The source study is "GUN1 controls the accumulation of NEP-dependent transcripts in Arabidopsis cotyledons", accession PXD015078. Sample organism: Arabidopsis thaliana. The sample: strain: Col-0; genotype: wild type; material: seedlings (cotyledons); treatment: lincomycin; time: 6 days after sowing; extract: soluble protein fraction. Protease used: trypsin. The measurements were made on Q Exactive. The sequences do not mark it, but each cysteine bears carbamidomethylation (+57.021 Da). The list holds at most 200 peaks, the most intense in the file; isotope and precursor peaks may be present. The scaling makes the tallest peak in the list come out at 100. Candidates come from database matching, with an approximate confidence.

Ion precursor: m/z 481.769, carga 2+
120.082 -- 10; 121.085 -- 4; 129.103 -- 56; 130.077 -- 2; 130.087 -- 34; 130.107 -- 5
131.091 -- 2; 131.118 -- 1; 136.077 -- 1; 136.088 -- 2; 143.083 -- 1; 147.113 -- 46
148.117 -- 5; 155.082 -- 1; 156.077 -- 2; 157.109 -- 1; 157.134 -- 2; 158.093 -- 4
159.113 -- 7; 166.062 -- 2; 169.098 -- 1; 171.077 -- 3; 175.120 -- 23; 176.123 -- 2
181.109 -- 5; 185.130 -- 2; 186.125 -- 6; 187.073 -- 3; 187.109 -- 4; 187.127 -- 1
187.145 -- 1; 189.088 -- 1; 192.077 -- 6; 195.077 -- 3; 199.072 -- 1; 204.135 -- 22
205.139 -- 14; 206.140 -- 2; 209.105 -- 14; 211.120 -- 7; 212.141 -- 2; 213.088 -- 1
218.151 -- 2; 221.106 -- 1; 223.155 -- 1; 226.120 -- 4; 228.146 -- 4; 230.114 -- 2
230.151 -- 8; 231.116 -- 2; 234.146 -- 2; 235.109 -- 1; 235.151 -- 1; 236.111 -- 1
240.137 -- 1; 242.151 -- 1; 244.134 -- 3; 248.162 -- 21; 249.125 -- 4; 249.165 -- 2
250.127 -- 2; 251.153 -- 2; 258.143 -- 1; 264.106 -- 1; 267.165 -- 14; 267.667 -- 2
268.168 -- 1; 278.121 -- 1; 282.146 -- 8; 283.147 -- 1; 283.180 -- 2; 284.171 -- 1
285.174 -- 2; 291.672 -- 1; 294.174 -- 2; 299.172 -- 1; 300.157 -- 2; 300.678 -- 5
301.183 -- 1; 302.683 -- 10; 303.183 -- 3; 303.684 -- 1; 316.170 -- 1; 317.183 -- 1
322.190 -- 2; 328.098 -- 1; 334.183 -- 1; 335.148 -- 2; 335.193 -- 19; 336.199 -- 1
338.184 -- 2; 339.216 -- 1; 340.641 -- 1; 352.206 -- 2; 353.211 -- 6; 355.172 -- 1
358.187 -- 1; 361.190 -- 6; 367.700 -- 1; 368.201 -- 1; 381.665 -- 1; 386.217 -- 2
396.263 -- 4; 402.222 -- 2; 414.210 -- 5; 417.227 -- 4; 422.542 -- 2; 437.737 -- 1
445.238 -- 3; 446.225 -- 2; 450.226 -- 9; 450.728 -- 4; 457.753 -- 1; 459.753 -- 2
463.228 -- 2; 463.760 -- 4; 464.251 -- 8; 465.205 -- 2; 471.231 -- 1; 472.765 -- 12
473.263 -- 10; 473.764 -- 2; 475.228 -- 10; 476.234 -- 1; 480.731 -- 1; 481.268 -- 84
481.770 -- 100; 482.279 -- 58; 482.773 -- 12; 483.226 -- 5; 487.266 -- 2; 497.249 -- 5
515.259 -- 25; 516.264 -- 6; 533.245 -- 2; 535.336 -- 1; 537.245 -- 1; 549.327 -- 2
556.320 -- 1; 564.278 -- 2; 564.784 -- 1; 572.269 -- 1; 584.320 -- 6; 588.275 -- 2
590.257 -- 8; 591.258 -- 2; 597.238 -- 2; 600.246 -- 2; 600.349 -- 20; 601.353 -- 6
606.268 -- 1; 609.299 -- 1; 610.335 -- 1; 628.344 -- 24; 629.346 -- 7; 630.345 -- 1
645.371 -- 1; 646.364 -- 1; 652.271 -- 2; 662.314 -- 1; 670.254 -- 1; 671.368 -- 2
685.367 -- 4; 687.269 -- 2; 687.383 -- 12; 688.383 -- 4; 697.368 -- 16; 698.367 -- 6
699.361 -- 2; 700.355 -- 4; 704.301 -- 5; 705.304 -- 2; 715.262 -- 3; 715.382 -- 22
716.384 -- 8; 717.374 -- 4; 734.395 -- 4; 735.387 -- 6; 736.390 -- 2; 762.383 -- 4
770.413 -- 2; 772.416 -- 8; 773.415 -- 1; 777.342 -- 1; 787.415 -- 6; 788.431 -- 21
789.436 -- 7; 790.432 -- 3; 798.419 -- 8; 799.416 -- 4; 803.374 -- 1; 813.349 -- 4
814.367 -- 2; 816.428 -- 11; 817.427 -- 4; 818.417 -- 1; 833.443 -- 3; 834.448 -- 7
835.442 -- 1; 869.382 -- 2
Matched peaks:
147.113	y1+
248.162	y2+
335.193	y3+
549.327	y5+
735.387	y7+
368.201	y7++
228.146	b2+
414.210	b4+
515.259	b5+
628.344	b6+
715.382	b7+
358.187	b7++
816.428	b8+
129.103	y1-H2O+
130.087	y1-NH3+
230.151	y2-H2O+
317.183	y3-H2O+
717.374	y7-H2O+
437.737	y8-NH3++
211.120	b2-NH3+
497.249	b5-H2O+
249.125	b5-H2O++
610.335	b6-H2O+
697.368	b7-H2O+
798.419	b8-H2O+
386.217	a4+
487.266	a5+
600.349	a6+
687.383	a7+
788.431	a8+
472.765	prec-H2O++
481.770	prec++
130.107	y1-H2O+ iso1
131.091	y1-NH3+ iso1
148.117	y1+ iso1
249.165	y2+ iso1
336.199	y3+ iso1
473.263	prec-H2O++ iso1
473.764	prec-H2O++ iso2
516.264	b5+ iso1
601.353	a6+ iso1
629.346	b6+ iso1
630.345	b6+ iso2
688.383	a7+ iso1
698.367	b7-H2O+ iso1
716.384	b7+ iso1
736.390	y7+ iso1
789.436	a8+ iso1
790.432	a8+ iso2
799.416	b8-H2O+ iso1
817.427	b8+ iso1
Possible peptides:
1. ARGETISTK (near certain, 99%)
PTMs: none; Chemical formula: C39H71N13O15; Theoretical neutral mass: 961.5193 Da; Backbone bonds with an ion: 6 of 8; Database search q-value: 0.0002; Residues whose order the peaks leave open: A1-R2, G3-E4